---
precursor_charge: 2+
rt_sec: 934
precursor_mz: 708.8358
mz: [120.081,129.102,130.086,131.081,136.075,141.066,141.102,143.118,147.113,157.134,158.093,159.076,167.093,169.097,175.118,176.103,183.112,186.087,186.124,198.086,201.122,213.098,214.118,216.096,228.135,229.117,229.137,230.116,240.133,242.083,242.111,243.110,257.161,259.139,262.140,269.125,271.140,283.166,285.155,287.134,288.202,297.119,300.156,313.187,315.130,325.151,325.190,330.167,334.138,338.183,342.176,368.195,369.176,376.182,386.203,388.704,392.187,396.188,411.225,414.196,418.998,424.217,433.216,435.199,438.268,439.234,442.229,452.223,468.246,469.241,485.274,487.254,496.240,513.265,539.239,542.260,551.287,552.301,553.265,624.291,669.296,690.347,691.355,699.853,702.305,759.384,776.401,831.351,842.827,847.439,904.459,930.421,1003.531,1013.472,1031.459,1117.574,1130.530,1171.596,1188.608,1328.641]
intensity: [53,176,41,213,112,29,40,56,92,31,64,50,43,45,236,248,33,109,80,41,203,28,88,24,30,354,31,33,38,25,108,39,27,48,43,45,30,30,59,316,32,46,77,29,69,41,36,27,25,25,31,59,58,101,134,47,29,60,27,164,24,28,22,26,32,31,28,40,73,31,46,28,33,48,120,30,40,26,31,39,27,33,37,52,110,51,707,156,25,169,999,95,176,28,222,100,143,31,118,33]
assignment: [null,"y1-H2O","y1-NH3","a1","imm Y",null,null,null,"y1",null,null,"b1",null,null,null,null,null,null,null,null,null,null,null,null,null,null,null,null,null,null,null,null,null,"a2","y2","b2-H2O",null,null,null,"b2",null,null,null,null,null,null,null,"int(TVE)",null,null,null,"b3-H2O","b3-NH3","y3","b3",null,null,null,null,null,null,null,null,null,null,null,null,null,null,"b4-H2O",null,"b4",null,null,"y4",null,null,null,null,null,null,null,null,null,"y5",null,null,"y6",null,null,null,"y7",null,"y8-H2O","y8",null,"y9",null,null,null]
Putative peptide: [Carbamidomethyl]-TQVTVEYYNDK (high)
Modified residues: carbamidomethylation on the N-terminus; Chemical formula: C62H93N15O23; Precursor error: +0.1 ppm; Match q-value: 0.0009; Measured neutral mass: 1415.657 Da; Order taken from the database: none

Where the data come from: Material from Arabidopsis thaliana was analysed. The study looks for proteins that interact with QQS during Arabidopsis pollen development. Anther proteins from wild type and from plants overexpressing tagged QQS (35S:QQS-Flag or 35S:QQS-GFP) at flower stages 12-15 were immunoprecipitated with anti-Flag or GFP-Trap beads and analysed by mass spectrometry. Experimental condition: material: anthers; time: flower stage 12-15; extract: immunoprecipitate. For digestion, trypsin was used. Acquired on LTQ with HCD.